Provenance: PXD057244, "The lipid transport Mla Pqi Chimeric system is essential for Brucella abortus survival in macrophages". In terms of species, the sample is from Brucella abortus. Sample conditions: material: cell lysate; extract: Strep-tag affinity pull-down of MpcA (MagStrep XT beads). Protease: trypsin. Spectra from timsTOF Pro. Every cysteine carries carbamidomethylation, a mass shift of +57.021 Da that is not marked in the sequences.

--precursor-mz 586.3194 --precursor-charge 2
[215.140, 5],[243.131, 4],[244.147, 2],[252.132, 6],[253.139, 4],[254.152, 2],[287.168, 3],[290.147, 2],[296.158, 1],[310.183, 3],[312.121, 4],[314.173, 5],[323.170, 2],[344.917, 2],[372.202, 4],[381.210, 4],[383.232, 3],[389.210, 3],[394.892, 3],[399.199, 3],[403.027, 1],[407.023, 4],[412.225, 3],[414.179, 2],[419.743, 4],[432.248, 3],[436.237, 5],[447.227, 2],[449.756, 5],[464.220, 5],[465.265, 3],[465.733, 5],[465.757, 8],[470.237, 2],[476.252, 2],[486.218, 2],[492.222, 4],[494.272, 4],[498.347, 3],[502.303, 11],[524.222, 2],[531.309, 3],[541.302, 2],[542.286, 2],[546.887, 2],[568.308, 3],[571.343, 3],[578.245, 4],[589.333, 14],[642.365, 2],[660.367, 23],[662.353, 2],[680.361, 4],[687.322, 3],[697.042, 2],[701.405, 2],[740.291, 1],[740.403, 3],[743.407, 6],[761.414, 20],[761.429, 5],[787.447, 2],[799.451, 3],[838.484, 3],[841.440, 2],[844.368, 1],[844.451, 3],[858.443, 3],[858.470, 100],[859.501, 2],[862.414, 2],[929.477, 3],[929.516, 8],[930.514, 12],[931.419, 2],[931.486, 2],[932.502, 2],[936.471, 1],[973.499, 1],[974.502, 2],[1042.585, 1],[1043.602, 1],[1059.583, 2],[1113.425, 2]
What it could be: {"EIAPTASLVDR": "very high"}
Modifications: none
Chemical formula: C50H86N14O18
Share of listed intensity explained: 54%
Bonds covered: 9 of 10
Protein: 2-nitropropane dioxygenase family protein (BruAb2_0402, Q578V3)
Residues: 296-306
Species: Brucella abortus
Measured neutral mass: 1170.624 Da
Residues whose order the peaks leave open: D10-R11
Marked peaks:
- a_2, 215.140
- b_2, 243.131
- y_2, 290.147
- b_3-H2O, 296.158
- b_3, 314.173
- y_7-H2O^2, 372.202
- y_7^2, 381.210
- int(IAPT), 383.232
- y_3, 389.210
- y_9^2, 465.265
- y_4, 502.303
- y_5, 589.333
- y_6-H2O, 642.365
- y_6, 660.367
- y_7-H2O, 743.407
- y_7, 761.414
- y_8-NH3, 841.440
- y_8, 858.470
- y_9, 929.516
- y_10, 1042.585